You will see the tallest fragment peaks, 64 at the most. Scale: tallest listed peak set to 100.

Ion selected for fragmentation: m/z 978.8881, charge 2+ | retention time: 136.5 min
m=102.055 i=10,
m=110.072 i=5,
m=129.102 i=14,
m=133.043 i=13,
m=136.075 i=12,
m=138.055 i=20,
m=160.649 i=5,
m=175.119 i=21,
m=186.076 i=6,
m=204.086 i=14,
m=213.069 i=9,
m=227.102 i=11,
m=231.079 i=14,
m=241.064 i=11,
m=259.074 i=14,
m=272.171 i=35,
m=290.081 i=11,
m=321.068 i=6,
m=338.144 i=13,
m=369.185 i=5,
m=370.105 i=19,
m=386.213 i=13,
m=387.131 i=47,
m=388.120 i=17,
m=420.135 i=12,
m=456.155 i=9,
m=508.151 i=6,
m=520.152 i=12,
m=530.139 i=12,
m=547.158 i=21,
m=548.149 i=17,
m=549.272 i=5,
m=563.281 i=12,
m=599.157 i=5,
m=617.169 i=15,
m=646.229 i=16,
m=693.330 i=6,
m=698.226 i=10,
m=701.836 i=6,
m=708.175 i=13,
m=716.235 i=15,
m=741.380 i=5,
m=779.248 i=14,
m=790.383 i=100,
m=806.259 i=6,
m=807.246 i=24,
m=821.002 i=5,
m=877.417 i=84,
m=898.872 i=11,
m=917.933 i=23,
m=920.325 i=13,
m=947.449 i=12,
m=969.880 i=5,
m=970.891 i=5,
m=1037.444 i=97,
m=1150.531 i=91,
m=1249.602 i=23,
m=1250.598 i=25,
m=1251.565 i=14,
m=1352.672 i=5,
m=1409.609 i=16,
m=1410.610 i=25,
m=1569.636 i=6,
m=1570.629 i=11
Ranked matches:
1. C(+57.02)PEC(+57.02)C(+57.02)VIC(+57.02)SPGSYNPR as its M+1 isotope (confidence 0.90)
Intensity explained: 63%
Backbone bonds with an ion: 12 of 15
Protein match: Zona pellucida-binding protein 1 (ZPBP, Q9BS86)
Observed mass: 1955.762 Da (M+1 peak)
Ions assigned:
102.055: imm. E
133.043: a(1)
136.075: imm. Y
175.119: y(1)
227.102: int. PE
272.171: y(2)
290.081: int. EC(+57.02)
321.068: int. C(+57.02)C(+57.02)
369.185: y(3)-17
386.213: y(3)
387.131: b(3)
420.135: int. C(+57.02)C(+57.02)V
547.158: b(4)
549.272: y(4)
646.229: int. PEC(+57.02)C(+57.02)V
693.330: y(6)
790.383: y(7)
806.259: b(6)
877.417: y(8)
969.880: prec-17(2+)
1037.444: y(9)
1150.531: y(10)
1249.602: y(11)
1250.598: y(11) 13C
1409.609: y(12)
1410.610: y(12) 13C
1569.636: y(13)
1570.629: y(13) 13C

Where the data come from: The sample under study is from Homo sapiens. Sample conditions: material: ejaculated spermatozoa. Digest: trypsin. Precursor fragmentation: HCD.